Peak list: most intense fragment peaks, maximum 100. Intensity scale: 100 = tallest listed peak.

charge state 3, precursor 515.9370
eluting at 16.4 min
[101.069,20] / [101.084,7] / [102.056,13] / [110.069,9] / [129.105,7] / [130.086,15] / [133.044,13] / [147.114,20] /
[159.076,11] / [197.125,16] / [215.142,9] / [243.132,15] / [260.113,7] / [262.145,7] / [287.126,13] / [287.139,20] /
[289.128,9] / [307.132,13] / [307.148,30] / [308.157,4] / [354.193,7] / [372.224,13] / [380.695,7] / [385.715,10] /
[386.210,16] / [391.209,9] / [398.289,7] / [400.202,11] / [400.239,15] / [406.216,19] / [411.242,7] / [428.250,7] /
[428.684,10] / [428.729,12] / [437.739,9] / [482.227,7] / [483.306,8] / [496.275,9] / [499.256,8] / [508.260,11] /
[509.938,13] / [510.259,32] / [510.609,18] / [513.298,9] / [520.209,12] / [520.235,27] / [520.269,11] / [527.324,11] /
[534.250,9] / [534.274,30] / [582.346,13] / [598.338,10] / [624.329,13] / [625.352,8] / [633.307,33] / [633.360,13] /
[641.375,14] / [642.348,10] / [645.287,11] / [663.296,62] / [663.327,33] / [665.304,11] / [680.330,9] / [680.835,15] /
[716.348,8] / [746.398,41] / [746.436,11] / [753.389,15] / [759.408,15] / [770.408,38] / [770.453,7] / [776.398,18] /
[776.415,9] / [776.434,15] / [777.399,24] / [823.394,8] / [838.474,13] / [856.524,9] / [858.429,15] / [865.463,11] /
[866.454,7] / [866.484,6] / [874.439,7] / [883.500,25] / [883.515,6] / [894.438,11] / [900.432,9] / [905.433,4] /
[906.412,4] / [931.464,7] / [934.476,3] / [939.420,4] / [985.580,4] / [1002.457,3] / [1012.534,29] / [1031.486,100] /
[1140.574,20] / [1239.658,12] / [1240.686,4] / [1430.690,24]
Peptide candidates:
  RKIENELEQVC(+57.02)K 99%
Modified residues: carbamidomethylation on C11; Monoisotopic mass: 1544.7981 Da; Bond coverage: 9 of 11; Protein: 14-3-3 domain-containing protein (T265_06616, A0A074ZFH9); Residues: 218-229; Taxon: Opisthorchis viverrini; Neutral mass: 1544.789 Da; Order not fixed by the main ion series: R1-I3
Matched peaks:
E immonium: 102.056
y1-17: 130.086
C(cam) immonium: 133.044
y1: 147.114
y2: 307.148
b6^2+: 385.715
b3: 398.289
y3: 406.216
precursor-18^3+: 509.938
precursor-17^3+: 510.259
b4: 527.324
y4: 534.274
b5: 641.375
b6-17: 753.389
b6: 770.408
y6: 776.398
b7-17: 866.484
b7: 883.500
y7: 905.433
y8-17: 1002.457
b8: 1012.534
b10: 1239.658

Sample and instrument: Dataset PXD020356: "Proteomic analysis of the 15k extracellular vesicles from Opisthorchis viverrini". Taxon: Opisthorchis viverrini. Conditions of this sample: material: extracellular vesicles pelleting at 15,000 g (microvesicles); extract: EV cargo (luminal) proteins. The proteins underwent trypsin digestion. Analysis was carried out on TripleTOF 6600.